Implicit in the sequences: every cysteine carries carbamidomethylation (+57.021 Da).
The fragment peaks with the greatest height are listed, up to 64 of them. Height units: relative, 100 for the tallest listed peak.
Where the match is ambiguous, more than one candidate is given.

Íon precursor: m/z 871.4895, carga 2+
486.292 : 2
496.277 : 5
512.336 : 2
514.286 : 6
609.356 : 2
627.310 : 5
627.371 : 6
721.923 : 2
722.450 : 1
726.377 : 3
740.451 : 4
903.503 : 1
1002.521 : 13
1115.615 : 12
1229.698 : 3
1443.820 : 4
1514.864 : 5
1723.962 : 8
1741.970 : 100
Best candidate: EVAK(hib)IIYIVHDEVK
ID confidence: fairly high, 90%
Modified residues: hydroxyisobutyrylation on K4 | Calculated monoisotopic mass: 1740.9662 Da | Error: -1.0 ppm | Cleavages seen: 7 of 13 | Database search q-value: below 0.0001 | Protein: Proteasome subunit alpha type-3 (Psma3, O70435) | Position in protein: 193-206 | Protein's organism: Mus musculus | Measured neutral mass: 1740.964 Da | Residues the ladder does not order: E1-A3, H10-K14
Fragment annotation: 627.310 = y5, 726.377 = y6, 1002.521 = y8, 1115.615 = y9, 721.923 = y11(2+), 514.286 = b4, 627.371 = b5, 740.451 = b6, 903.503 = b7, 496.277 = b4-18, 609.356 = b5-18, 722.450 = b6-18, 486.292 = a4, 1741.970 = prec

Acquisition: Biological source: Mus musculus. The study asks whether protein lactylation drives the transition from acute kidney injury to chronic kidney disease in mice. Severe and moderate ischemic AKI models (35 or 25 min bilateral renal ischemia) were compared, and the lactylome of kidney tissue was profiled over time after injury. Sample details: material: kidney. The proteins underwent trypsin digestion. Instrument | timsTOF Pro. Fragment peaks have been charge-reduced to 1+ wherever their charge could be determined.